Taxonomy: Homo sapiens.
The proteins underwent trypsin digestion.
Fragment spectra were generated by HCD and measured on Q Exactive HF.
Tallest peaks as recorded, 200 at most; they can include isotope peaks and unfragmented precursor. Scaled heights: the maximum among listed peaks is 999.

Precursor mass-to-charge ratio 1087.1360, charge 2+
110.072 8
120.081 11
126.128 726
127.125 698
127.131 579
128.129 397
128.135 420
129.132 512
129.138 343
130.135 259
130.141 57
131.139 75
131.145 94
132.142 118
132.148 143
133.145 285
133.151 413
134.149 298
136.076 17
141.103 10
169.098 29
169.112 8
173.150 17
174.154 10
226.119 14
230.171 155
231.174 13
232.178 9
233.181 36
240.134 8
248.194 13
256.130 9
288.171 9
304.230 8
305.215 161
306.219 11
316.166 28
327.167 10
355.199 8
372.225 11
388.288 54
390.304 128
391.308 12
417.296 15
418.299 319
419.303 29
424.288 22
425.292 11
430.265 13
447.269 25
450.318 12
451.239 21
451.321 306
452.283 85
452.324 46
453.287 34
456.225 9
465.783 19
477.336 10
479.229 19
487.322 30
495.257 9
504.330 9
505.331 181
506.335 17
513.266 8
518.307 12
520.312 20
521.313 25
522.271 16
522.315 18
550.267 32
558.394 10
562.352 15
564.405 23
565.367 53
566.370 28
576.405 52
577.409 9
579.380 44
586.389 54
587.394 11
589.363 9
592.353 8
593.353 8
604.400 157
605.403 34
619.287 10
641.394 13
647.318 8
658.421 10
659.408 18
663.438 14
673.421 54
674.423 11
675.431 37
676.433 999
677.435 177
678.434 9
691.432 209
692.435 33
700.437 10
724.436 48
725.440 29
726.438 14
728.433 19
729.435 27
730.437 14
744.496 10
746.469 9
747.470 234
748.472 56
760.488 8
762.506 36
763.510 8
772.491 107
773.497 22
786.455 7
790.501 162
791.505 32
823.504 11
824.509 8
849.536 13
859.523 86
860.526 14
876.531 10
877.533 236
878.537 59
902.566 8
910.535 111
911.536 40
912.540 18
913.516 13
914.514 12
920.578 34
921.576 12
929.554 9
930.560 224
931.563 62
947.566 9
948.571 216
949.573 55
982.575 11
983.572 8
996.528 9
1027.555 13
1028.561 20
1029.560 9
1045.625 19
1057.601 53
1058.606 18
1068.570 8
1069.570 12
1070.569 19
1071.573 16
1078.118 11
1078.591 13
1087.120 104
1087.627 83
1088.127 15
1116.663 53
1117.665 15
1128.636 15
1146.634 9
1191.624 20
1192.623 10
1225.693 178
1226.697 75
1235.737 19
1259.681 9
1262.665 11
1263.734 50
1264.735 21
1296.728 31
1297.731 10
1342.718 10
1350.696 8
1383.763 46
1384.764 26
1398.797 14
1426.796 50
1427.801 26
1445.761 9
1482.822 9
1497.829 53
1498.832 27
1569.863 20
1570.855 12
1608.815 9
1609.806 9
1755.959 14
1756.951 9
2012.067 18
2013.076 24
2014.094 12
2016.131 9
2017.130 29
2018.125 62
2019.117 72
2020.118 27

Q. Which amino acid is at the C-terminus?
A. That is lysine (K).

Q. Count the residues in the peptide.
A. Peptide length = 15 residues.

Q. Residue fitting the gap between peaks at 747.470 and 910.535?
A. Gap: 163.065 | Match: tyrosine (Y) | Residue mass: 163.063

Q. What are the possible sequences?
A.
1. (+304.21)-ISVSVSAPAFYAPQK(+304.21) - almost certain, 99%

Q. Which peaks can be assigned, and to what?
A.
- 451.321: y1
- 579.380: y2
- 676.433: y3
- 747.470: y4
- 910.535: y5
- 1057.601: y6
- 1128.636: y7
- 1225.693: y8
- 1296.728: y9
- 1383.763: y10
- 1482.822: y11
- 1569.863: y12
- 1755.959: y14
- 418.299: b1
- 505.331: b2
- 604.400: b3
- 691.432: b4
- 790.501: b5
- 877.533: b6
- 948.571: b7
- 1045.625: b8
- 1116.663: b9
- 1263.734: b10
- 1426.796: b11
- 1497.829: b12
- 562.352: y2-NH3
- 658.421: y3-H2O
- 659.408: y3-NH3
- 487.322: b2-H2O
- 586.389: b3-H2O
- 673.421: b4-H2O
- 772.491: b5-H2O
- 859.523: b6-H2O
- 930.560: b7-H2O
- 390.304: a1
- 477.336: a2
- 576.405: a3
- 663.438: a4
- 762.506: a5
- 849.536: a6
- 920.578: a7
- 1235.737: a10
- 1398.797: a11
- 1078.118: precursor-H2O^2+
- 141.103: internal AP-CO
- 169.098: internal AP
- 226.119: internal PQ
- 240.134: internal APA
- 256.130: internal SAP
- 316.166: internal PAF
- 327.167: internal SAPA
- 355.199: internal VSAP
- 479.229: internal PAFY
- 550.267: internal PAFYA
- 647.318: internal PAFYAP
- 120.081: imm. F
- 136.076: imm. Y
- 305.215: tag ion
- 126.128: reporter
- 127.125: reporter
- 127.131: reporter
- 128.129: reporter
- 128.135: reporter
- 129.132: reporter
- 129.138: reporter
- 130.135: reporter
- 130.141: reporter
- 131.139: reporter
- 131.145: reporter
- 132.142: reporter
- 132.148: reporter
- 133.145: reporter
- 133.151: reporter
- 134.149: reporter
- 306.219: tag ion 13C
- 391.308: a1 13C
- 419.303: b1 13C
- 452.324: y1 13C
- 506.335: b2 13C
- 577.409: a3 13C
- 587.394: b3-H2O 13C
- 605.403: b3 13C
- 674.423: b4-H2O 13C
- 677.435: y3 13C
- 678.434: y3 13C2
- 692.435: b4 13C
- 748.472: y4 13C
- 763.510: a5 13C
- 773.497: b5-H2O 13C
- 791.505: b5 13C
- 860.526: b6-H2O 13C
- 878.537: b6 13C
- 911.536: y5 13C
- 912.540: y5 13C2
- 921.576: a7 13C
- 931.563: b7-H2O 13C
- 949.573: b7 13C
- 1058.606: y6 13C
- 1117.665: b9 13C
- 1226.697: y8 13C
- 1264.735: b10 13C
- 1297.731: y9 13C
- 1384.764: y10 13C
- 1427.801: b11 13C
- 1498.832: b12 13C
- 1570.855: y12 13C
- 1756.951: y14 13C

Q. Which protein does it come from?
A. Zyxin (ZYX, Q15942), residues 10 to 24.

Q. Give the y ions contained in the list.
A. y1, y2, y3, y4, y5, y6, y7, y8, y9, y10, y11, y12 and y14.